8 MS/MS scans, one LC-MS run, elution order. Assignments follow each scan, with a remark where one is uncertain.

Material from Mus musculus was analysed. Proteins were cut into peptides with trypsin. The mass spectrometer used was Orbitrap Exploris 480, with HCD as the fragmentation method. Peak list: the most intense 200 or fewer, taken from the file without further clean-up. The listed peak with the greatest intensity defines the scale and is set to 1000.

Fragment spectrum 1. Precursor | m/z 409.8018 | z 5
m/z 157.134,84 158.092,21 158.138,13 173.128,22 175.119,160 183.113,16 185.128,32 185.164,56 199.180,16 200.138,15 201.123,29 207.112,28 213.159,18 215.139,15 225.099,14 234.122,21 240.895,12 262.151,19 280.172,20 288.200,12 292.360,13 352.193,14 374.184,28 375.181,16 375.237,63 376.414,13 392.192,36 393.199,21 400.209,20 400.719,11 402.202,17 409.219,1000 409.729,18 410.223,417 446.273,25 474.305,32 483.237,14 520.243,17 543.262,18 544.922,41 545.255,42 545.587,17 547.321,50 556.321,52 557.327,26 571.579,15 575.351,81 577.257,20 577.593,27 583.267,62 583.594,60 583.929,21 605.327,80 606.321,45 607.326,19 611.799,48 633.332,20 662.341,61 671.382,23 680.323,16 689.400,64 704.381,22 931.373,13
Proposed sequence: ALLDGESHHAAGSHDTALSR
Reliability: 0.99
Chemical formula: C84H133N29O31
Monoisotopic mass: 2043.9722 Da
Precursor error: +0.2 ppm
Bonds covered: 13 of 19
Source protein: SH3 and PX domain-containing protein 2B (Sh3pxd2b, A2AAY5)
Protein's organism: Mus musculus
Observed mass: 2043.973 Da
Explained peaks: y1 at 175.119 | a2 at 157.134 | y3 at 375.237 | y17+++ at 583.267 | y6 at 662.341 | y5 at 547.321 | y12++ at 611.799 | y16+++ isotope at 545.255 | y16+++ at 544.922 | b2 at 185.128 | int. LS at 201.123 | y4 at 446.273 | int. LS-CO at 173.128 | y1-NH3 at 158.092 | y7++ at 400.209 | y2 at 262.151 | y11++ at 543.262 | y16+++ 2nd isotope at 545.587 | y13++ at 680.323 | int. LS-H2O at 183.113 | int. SH at 225.099 | a2 isotope at 158.138

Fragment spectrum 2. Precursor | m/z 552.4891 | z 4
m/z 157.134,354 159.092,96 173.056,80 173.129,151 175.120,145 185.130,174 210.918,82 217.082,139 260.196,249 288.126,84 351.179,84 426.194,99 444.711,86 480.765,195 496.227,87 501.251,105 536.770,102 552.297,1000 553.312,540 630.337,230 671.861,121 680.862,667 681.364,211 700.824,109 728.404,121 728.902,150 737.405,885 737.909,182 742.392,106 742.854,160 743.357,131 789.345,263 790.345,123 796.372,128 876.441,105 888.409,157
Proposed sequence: GDQEWSSETDALVGHHQSHS
Reliability: 0.90
Chemical formula: C91H131N29O36
Monoisotopic mass: 2205.9312 Da
Precursor error: -1.7 ppm
Bonds covered: 6 of 19
Source protein: Transmembrane protein 179B (Tmem179b, Q9CY24)
Protein's organism: Mus musculus
Observed mass: 2205.927 Da
Explained peaks: y7 at 789.345 | y8 at 888.409 | y15++ at 796.372 | y7 isotope at 790.345 | y13-NH3++ at 700.824 | y9++ at 501.251 | y10++ at 536.770 | Imm-W at 159.092 | y8++ at 444.711 | b2 at 173.056

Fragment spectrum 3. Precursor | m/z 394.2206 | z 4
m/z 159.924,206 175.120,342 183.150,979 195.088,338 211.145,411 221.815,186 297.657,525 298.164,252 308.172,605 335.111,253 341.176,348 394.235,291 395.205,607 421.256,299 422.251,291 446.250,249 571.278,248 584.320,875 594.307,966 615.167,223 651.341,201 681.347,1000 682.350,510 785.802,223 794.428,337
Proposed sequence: GHLLYVPLSPGQHR
Reliability: 0.99
Chemical formula: C72H112N22O18
Monoisotopic mass: 1572.8525 Da
Precursor error: +0.5 ppm
Bonds covered: 8 of 13
Source protein: Phosphoribosylformylglycinamidine synthase (Pfas, Q5SUR0)
Protein's organism: Mus musculus
Observed mass: 1572.853 Da
Explained peaks: y6 at 681.347 | int. PL-CO at 183.150 | y5 at 594.307 | b5 at 584.320 | b3 at 308.172 | y5++ at 297.657 | y6 isotope at 682.350 | int. PL at 211.145 | y6++ at 341.176 | y1 at 175.120 | b2 at 195.088 | y7 at 794.428 | b4 at 421.256

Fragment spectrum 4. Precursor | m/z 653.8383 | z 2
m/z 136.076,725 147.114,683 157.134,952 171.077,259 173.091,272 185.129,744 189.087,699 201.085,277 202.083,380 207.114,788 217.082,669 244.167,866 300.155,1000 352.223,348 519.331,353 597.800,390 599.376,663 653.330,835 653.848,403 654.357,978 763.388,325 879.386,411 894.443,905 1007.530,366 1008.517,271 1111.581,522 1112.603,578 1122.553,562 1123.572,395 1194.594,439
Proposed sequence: IADLMEDKFPK
Reliability: 0.99
Chemical formula: C59H95N13O18S
Monoisotopic mass: 1305.6639 Da
Precursor error: -1.4 ppm
Bonds covered: 6 of 10
Observed mass: 1305.662 Da
Explained peaks: b3 at 300.155 | a2 at 157.134 | y7 at 894.443 | y2 at 244.167 | b2 at 185.129 | y1 at 147.114 | y9 at 1122.553 | y8 at 1007.530 | y4 at 519.331

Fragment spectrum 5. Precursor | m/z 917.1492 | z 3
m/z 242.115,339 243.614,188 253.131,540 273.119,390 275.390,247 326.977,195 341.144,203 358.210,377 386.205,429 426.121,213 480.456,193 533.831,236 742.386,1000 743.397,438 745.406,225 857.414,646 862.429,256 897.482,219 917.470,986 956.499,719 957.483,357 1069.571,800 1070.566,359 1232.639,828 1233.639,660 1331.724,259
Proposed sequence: ASNLLLSHKNPDQVYLVDYGLAYR
Reliability: 0.90
Chemical formula: C125H193N33O37
Monoisotopic mass: 2748.4235 Da
Precursor error: +0.8 ppm
Bonds covered: 9 of 23
Source protein: Serine/threonine-protein kinase VRK1 (Vrk1, Q80X41)
Protein's organism: Mus musculus
Observed mass: 2748.426 Da
Explained peaks: y6 at 742.386 | y10 at 1232.639 | y9 at 1069.571 | y8 at 956.499 | y10 isotope at 1233.639 | y7 at 857.414 | b4 at 386.205 | b3 at 273.119 | a4 at 358.210 | y9 isotope at 1070.566 | y16++ at 957.483 | y11 at 1331.724 | b16++ at 897.482 | int. PDQ at 341.144

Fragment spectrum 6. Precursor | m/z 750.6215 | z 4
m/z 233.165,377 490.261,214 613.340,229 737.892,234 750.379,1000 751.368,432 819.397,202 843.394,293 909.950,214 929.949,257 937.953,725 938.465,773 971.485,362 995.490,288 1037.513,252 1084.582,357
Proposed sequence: LFTFQFNNLGNNDINYIKDDTSHIR
Reliability: 0.90
Chemical formula: C134H199N37O42
Monoisotopic mass: 2998.4573 Da
Precursor error: -0.1 ppm
Bonds covered: 6 of 24
Source protein: Ubiquitin carboxyl-terminal hydrolase 15 (Usp15, Q8R5H1)
Protein's organism: Mus musculus
Observed mass: 2998.457 Da
Explained peaks: y16++ at 937.953 | a2 at 233.165 | y8 at 971.485 | y9 at 1084.582 | y7 at 843.394 | y12++ at 737.892 | y5 at 613.340

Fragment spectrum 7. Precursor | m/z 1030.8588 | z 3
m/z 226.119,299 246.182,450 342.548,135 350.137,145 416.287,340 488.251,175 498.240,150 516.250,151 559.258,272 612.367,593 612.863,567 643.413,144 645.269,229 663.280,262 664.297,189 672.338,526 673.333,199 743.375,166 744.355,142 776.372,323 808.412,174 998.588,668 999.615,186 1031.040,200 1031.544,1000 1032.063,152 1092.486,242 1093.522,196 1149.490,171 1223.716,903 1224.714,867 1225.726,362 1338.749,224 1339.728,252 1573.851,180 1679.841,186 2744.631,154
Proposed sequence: ETVWM(ox)LPEFGQLASFDPQGGLQNIAVVK
Reliability: 0.90
Chemical formula: C141H216N34O42S
Monoisotopic mass: 3089.5532 Da
Precursor error: +0.4 ppm
Bonds covered: 9 of 27
Source protein: H-2 class II histocompatibility antigen, A-B alpha chain (H2-Aa, P14434)
Protein's organism: Mus musculus
Observed mass: 3089.555 Da
Explained peaks: y12 at 1223.716 | y12 isotope at 1224.714 | y10 at 998.588 | y12++ at 612.367 | y12++ isotope at 612.863 | int. PEFGQL at 672.338 | y2 at 246.182 | y12 2nd isotope at 1225.726 | y4 at 416.287 | b6 at 776.372 | int. PQ at 226.119 | b5 at 663.280 | b5-H2O at 645.269 | y13 at 1338.749 | a4 at 488.251 | b4 at 516.250 | b4-H2O at 498.240 | int. SFD at 350.137 | y6 at 643.413

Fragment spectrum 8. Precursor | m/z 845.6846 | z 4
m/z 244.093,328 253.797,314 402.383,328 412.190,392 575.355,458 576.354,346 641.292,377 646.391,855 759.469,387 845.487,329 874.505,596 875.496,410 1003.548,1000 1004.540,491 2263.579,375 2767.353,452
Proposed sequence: GADMSVPDEKGNPPLWLALASNLEDIASTLVR
Reliability: 0.60
Observed mass: 3378.709 Da
Explained peaks: y9 at 1003.548 | y6 at 646.391 | y8 at 874.505 | y5 at 575.355 | y7 at 759.469 | int. PDEKGN at 641.292 | y5 isotope at 576.354 | b3 at 244.093